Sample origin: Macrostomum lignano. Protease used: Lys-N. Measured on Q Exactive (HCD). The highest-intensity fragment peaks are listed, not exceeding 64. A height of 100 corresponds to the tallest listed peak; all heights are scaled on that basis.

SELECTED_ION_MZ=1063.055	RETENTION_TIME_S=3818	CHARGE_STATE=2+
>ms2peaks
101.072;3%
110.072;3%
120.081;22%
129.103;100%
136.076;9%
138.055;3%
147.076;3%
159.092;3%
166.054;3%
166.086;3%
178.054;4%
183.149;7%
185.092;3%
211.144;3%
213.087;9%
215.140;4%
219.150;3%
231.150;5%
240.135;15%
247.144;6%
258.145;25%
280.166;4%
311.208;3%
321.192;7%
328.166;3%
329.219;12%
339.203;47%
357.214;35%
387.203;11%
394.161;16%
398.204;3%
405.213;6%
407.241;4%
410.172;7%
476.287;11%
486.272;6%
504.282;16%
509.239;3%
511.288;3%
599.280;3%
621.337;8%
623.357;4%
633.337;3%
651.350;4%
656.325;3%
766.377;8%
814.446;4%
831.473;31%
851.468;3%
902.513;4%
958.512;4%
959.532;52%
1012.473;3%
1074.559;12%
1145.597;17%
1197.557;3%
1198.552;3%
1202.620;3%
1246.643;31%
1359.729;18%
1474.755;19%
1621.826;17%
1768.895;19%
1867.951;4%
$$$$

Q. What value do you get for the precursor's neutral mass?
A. Result 2124.095 Da; calc: (m/z − 1.00728) × 2.

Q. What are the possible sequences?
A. [Acetyl]-SKVFFDITADGAPLGRIEF
ID confidence: 98%

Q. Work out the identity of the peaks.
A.
y9: 959.532
b3-H2O: 339.203
b3: 357.214
y12: 1246.643
y7: 831.473
b2: 258.145
imm. F: 120.081
y16: 1768.895
y14: 1474.755
y13: 1359.729
y15: 1621.826
y11: 1145.597
b4: 504.282
b2-H2O: 240.135
y10: 1074.559
a3: 329.219
a4: 476.287
y5: 621.337
b6: 766.377
int(PL-CO): 183.149
int(FFD): 410.172
b4-H2O: 486.272
int(VF): 247.144
a5: 623.357
b5: 651.350
y7-NH3: 814.446
int(IT): 215.140
y8: 902.513
y17: 1867.951
int(VFFD): 509.239
y1: 166.086
int(VF-CO): 219.150
b5-H2O: 633.337
int(PL): 211.144

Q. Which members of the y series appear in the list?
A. y1, y5, y7, y8, y9, y10, y11, y12, y13, y14, y15, y16 and y17.

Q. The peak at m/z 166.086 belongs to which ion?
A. m/z 166.086 is due to y1, that is, the last residue (F), charge 1+.

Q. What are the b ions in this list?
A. b2, b3, b4, b5 and b6.